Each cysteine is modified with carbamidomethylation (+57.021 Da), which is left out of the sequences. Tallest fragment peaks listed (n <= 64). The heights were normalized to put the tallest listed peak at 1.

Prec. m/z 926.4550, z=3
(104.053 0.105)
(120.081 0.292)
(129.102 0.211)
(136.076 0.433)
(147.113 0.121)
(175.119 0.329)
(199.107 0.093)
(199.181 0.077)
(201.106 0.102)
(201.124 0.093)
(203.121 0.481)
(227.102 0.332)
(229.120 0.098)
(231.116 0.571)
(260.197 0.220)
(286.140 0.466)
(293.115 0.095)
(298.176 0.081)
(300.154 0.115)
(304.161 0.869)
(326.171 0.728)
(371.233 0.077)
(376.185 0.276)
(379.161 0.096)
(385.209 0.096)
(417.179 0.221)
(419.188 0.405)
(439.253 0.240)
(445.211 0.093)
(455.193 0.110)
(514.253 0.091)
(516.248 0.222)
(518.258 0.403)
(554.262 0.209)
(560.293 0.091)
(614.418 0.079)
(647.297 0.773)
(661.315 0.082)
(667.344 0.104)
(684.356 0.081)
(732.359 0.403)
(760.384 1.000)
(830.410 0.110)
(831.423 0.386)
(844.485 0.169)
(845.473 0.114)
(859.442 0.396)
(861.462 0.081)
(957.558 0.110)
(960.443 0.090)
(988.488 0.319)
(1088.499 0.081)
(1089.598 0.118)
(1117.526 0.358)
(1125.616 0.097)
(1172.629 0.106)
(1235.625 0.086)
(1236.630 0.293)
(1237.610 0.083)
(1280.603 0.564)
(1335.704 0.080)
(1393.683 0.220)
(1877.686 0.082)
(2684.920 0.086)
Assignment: GDLFDLAVPMPEVLYEEVLEVDER 99%
Modifications: none
Elemental formula: C125H193N27O42S
Precursor mass error: -3.1 ppm
Bond coverage: 15 of 23
Taxon: Homo sapiens
Measured neutral mass: 2776.343 Da
Assignments:
* 175.119 = y1
* 304.161 = y2
* 419.188 = y3
* 518.258 = y4
* 647.297 = y5
* 760.384 = y6
* 859.442 = y7
* 988.488 = y8
* 1117.526 = y9
* 1280.603 = y10
* 1393.683 = y11
* 286.140 = b3
* 661.315 = b6
* 732.359 = b7
* 831.423 = b8
* 1237.610 = y21-H2O^2+
* 199.107 = internal-PE-CO
* 227.102 = internal-PE
* 293.115 = internal-YE
* 300.154 = internal-DLA
* 326.171 = internal-PEV
* 376.185 = internal-DLF
* 439.253 = internal-PEVL
* 455.193 = internal-PMPE
* 554.262 = internal-PMPEV
* 667.344 = internal-PMPEVL
* 104.053 = immonium M
* 120.081 = immonium F
* 136.076 = immonium Y

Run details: The sample under study is from Homo sapiens. Sample details: material: ejaculated spermatozoa. Proteolytic enzyme: trypsin. The peptide ions were fragmented by HCD.